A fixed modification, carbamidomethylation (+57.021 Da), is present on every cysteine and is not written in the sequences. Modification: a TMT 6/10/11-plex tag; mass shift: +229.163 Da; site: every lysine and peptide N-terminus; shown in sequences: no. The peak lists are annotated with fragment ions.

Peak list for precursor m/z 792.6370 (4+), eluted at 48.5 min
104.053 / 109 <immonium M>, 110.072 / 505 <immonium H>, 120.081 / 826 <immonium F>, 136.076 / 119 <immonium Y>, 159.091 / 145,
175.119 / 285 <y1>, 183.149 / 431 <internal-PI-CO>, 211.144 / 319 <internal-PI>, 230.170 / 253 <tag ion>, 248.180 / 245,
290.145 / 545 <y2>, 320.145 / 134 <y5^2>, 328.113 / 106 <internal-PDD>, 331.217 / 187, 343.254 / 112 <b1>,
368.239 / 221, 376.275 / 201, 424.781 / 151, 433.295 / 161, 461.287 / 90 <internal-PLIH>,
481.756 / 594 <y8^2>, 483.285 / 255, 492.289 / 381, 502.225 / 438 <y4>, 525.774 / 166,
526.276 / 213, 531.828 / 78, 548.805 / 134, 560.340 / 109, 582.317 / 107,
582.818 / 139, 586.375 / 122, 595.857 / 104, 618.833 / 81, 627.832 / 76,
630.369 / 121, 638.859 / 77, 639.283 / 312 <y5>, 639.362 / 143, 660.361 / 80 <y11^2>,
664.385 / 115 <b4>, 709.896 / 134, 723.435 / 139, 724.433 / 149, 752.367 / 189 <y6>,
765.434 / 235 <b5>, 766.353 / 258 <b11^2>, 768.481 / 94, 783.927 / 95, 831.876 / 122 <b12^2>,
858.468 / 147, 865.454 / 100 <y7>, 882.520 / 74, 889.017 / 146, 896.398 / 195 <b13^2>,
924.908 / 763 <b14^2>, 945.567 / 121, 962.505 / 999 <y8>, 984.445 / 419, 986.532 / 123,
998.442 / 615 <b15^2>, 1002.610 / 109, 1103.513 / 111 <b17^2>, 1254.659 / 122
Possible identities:
1. ITGYTPEQCHDMEGFPIPLIHPDDR (99%)
Calculated monoisotopic mass: 3166.5055 Da
Error: +4.2 ppm
Bond coverage: 15 of 24
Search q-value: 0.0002

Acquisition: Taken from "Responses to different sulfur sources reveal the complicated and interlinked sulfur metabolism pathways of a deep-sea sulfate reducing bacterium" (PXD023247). Source species: Oceanidesulfovibrio marinus. Digestion protease: trypsin. Which instrument and fragmentation? Q Exactive Plus and HCD.